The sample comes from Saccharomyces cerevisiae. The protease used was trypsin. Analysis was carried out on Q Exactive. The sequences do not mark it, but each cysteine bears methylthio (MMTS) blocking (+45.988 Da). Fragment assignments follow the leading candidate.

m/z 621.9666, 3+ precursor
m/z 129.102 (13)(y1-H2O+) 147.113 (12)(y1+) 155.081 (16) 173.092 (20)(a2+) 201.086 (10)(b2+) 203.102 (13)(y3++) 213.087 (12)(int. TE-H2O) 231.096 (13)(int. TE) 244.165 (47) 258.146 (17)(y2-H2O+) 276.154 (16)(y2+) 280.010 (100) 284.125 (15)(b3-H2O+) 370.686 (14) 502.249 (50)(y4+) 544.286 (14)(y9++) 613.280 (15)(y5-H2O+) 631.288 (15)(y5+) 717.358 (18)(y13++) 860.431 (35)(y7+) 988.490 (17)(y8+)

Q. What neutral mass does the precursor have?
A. Mass (neutral) 1862.878 Da, computed as (m/z − 1.00728) × 3.

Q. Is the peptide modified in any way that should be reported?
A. No, none to report.

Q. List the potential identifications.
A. EATETSSAVQTKEPEEK
Confidence in the match: 99%

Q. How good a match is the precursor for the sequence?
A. +1.8 ppm, based on a calculated m/z of 621.9655.